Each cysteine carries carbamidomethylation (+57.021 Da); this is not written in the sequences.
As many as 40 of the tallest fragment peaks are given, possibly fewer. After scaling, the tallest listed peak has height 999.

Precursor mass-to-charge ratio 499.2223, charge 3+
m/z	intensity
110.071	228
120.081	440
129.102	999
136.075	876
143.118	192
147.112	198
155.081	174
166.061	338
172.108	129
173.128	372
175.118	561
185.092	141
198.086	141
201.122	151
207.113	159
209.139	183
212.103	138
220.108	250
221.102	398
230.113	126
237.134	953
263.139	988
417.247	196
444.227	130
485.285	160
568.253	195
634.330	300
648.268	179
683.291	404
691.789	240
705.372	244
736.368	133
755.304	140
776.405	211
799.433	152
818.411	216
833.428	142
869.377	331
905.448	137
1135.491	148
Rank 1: LSCDDECAKLER
Reliability: 0.99
Not ruled out: none
Modified residues: only the fixed ones
Elemental formula: C58H98N18O24S2
Monoisotopic mass: 1494.6443 Da
Precursor mass error: +0.5 ppm
Matched intensity: 21%
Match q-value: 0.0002
Observed mass: 1494.645 Da
Order taken from the database: C7-K9, L10-E11
Annotated peaks: 173.13 = a2, 175.12 = y1, 201.12 = b2, 417.25 = y3, 444.23 = y7-H2O^2, 568.25 = y9^2, 648.27 = y10^2, 691.79 = y11^2, 776.41 = y6, 905.45 = y7, 1135.49 = y9

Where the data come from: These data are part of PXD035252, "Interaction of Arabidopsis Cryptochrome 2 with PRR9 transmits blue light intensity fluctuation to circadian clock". Biological source: Arabidopsis thaliana. Sample details: genotype: PRR9:PRR9-GFP transgenic; material: seedlings; treatment: blue light 40 µmol m-2 s-1; time: 5 h blue light from ZT0 (ZT5); medium: MS medium with 3% sucrose; extract: GFP-Trap immunoprecipitation of PRR9-GFP, on-bead trypsin digest. The proteins underwent trypsin digestion. The spectra come from Orbitrap Fusion Lumos, and fragmentation was by HCD.